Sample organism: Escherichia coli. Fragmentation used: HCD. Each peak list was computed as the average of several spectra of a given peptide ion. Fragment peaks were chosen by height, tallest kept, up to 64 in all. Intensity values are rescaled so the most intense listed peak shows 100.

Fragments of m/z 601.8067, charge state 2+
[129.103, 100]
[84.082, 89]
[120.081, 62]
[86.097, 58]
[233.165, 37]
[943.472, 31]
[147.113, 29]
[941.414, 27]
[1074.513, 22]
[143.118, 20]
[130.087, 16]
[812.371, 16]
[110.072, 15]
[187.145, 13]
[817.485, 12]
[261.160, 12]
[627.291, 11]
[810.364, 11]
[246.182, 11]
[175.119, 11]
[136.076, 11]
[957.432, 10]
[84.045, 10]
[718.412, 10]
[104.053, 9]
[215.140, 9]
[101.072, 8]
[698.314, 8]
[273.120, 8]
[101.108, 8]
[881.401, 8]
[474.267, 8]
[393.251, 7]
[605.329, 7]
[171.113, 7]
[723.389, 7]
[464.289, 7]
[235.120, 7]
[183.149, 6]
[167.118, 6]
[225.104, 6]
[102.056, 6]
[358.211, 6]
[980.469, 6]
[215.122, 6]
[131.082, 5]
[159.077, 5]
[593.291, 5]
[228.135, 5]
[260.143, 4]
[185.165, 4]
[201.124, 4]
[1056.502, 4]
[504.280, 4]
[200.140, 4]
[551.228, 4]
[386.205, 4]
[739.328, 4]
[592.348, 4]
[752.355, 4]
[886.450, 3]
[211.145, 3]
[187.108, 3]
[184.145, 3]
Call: KMGYMQAFVK
P(correct): 0.99
PTMs: none
Elemental formula: C55H87N13O13S2
Share of listed intensity explained: 54%
Bond coverage: 9 of 9
Species: Escherichia coli
Residues the ladder does not order: none
Identified fragments: 147.113: y1; 246.182: y2; 393.251: y3; 464.289: y4; 592.348: y5; 723.389: y6; 886.450: y7; 943.472: y8; 1074.513: y9; 260.143: b2; 739.328: b6; 810.364: b7; 957.432: b8; 1056.502: b9; 129.103: y1-18; 130.087: y1-17; 101.108: a1; 593.291: p-17^2; 84.045: imm(Q-17); 84.082: imm(K-17); 101.072: imm(Q); 104.053: imm(M); 120.081: imm(F); 136.076: imm(Y)